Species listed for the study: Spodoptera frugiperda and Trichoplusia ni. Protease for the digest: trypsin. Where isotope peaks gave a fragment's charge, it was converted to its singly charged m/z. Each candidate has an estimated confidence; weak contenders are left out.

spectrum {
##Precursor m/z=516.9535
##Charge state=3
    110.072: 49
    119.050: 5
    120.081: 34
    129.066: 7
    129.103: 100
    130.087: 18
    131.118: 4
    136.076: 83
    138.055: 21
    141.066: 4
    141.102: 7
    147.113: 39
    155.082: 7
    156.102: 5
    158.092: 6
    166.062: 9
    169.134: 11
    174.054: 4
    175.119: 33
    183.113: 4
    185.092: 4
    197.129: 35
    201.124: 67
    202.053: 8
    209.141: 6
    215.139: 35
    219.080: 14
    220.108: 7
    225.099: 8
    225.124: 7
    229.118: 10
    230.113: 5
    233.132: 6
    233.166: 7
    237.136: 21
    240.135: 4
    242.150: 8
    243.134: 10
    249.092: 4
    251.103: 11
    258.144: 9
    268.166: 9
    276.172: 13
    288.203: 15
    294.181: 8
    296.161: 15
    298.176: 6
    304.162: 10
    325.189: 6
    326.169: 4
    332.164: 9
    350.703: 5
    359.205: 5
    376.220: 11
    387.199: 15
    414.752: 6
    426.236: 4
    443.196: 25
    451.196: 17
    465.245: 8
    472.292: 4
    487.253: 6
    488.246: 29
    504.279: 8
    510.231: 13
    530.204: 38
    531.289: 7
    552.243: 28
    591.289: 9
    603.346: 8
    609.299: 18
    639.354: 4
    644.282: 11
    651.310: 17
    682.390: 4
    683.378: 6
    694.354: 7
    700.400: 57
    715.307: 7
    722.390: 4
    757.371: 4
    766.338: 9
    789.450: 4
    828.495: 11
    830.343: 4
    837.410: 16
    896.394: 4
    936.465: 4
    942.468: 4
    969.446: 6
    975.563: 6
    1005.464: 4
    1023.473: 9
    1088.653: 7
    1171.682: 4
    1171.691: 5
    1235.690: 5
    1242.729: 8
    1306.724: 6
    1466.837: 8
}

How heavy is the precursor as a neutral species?
Computed: 1547.839 Da. Method: (m/z − 1.00728) × 3.

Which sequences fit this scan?
* ELAM[Oxidation]LFKPVQTQK 99%

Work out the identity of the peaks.
129.103 is y1-H2O | 700.400 is y6 | 147.113 is y1 | 215.139 is a2 | 120.081 is imm(F) | 443.196 is b4-H2O | 130.087 is y1-NH3 | 296.161 is b3-H2O | 828.495 is y7 | 376.220 is y3 | 243.134 is b2 | 258.144 is y2-NH3 | 332.164 is LAM[Oxidation] internal | 1242.729 is y11-CH4SO | 504.279 is y4 | 603.346 is y5 | 465.245 is b8-NH3++ | 225.124 is b2-H2O | 1088.653 is y9 | 325.189 is PVQ internal | 975.563 is y8 | 1306.724 is y11 | 683.378 is y6-NH3 | 414.752 is y7++ | 487.253 is y4-NH3 | 350.703 is y6++ | 1235.690 is y10 | 682.390 is y6-H2O | 1171.682 is y10-CH4SO | 472.292 is FKPV internal | 426.236 is PVQT internal

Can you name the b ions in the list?
b2.

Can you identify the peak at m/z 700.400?
m/z 700.400 is assigned as y6, that is, the last 6 residues (PVQTQK), charge 1+.